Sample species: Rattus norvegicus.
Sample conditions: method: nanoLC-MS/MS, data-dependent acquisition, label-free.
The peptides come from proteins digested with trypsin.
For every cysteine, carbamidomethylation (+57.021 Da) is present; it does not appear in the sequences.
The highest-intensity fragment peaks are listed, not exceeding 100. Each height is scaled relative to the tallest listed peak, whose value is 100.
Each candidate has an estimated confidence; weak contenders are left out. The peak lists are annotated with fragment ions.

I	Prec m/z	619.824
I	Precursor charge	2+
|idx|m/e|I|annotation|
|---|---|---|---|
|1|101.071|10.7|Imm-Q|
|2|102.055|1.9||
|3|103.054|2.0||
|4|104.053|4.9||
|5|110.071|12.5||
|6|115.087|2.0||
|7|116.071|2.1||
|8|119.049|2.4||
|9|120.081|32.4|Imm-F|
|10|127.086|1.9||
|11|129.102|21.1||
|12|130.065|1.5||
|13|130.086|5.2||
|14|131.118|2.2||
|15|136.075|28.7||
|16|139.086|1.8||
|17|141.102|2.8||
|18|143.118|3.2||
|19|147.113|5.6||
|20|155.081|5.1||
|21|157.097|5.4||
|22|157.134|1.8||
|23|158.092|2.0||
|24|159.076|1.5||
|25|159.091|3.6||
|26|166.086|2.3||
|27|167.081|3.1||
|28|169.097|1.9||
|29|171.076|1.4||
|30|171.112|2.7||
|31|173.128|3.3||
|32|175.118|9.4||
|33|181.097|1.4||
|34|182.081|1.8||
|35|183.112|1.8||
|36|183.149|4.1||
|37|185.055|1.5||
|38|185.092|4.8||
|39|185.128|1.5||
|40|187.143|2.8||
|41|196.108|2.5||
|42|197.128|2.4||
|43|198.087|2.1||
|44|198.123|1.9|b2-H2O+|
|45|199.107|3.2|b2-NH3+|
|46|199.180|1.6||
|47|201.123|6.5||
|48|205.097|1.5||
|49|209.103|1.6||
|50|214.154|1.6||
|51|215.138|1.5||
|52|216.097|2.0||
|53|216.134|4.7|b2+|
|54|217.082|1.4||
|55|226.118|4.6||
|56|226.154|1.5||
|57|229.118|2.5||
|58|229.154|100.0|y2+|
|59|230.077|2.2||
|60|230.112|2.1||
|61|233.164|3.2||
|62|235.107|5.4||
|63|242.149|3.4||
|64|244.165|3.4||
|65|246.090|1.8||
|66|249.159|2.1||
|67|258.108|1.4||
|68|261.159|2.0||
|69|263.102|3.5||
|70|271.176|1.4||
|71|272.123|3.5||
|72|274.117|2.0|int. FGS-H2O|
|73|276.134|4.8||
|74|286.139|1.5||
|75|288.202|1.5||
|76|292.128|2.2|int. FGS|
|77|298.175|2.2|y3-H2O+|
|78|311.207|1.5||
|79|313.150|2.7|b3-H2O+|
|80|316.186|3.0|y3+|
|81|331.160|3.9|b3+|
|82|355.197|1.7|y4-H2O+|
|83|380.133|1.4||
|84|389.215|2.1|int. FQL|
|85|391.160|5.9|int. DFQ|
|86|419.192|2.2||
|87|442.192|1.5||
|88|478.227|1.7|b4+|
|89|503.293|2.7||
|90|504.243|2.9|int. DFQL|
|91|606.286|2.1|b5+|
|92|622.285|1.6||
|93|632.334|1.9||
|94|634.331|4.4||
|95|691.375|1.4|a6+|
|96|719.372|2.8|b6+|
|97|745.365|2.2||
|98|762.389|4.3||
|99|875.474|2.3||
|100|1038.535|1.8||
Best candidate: SKDFQLFGSPL
Confidence in the match: 0.99
Modified residues: none | Formula: C58H87N13O17 | Calculated mass: 1237.6343 Da | Matched intensity: 41% | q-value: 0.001 | Stretches of unproven order: S1-K2, F7-G8, P10-L11